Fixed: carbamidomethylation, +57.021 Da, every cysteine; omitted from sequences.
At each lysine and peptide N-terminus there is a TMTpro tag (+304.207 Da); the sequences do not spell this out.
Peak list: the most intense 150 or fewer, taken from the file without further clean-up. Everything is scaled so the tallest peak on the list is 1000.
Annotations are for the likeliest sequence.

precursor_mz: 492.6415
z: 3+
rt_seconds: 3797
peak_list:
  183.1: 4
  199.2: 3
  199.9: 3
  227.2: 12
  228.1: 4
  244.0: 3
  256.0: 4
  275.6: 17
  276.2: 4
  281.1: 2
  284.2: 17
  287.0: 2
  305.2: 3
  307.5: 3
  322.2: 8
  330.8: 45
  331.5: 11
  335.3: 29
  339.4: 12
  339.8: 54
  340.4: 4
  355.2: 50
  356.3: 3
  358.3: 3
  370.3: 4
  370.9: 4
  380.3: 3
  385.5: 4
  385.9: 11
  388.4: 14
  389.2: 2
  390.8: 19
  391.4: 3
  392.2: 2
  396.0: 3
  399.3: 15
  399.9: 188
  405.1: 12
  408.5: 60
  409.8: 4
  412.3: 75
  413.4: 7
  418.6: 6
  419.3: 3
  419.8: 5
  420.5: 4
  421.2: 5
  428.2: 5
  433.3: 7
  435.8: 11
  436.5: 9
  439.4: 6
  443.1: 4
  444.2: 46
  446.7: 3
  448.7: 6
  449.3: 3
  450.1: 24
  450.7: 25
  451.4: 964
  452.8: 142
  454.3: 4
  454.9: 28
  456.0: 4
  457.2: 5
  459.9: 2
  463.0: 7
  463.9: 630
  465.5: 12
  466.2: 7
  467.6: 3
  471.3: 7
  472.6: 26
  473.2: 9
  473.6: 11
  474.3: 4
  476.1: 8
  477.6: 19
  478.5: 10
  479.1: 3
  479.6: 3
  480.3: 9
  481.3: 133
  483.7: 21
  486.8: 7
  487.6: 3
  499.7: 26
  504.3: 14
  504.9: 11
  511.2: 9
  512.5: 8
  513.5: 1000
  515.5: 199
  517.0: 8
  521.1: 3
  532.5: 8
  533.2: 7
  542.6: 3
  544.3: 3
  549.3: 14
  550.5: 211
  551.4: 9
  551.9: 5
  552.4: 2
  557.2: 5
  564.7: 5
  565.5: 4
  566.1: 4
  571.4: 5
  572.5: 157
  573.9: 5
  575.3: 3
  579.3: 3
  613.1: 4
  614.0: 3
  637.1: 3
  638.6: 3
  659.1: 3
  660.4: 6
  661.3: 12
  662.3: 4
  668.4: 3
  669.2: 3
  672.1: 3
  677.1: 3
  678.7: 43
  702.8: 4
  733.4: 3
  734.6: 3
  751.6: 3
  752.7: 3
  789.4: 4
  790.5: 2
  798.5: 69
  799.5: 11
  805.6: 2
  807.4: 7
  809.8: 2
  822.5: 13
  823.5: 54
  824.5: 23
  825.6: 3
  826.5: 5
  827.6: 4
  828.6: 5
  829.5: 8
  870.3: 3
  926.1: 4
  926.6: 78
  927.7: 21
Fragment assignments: b4++ (335.3), y3++ (339.8), b5++ (399.9), y1 (451.4), y5++ (452.8), b6-H2O++ (454.9), b6++ (463.9), y6++ (481.3), b7++ (513.5), b2 (515.5), y2 (550.5), y2 isotope (551.4), b3 (572.5), y3 (678.7), b5 (798.5), b5 isotope (799.5), b6 (926.6), b6 isotope (927.7)
Potential peptides:
1) PIGPEQVK (99%)
Modifications: only the fixed ones
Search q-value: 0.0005
Species: Mus musculus
Stretches of unproven order: P1-I2

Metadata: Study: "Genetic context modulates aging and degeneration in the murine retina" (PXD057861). The analysed material came from Mus musculus. Experimental condition: material: retina; mixed conditions: nine mouse strains at 4, 12 and 18 months, both sexes, plus pooled carrier channel. Digestion: trypsin. Acquired on Orbitrap Eclipse with CID. The fragment scans are low resolution (about ±0.5 m/z).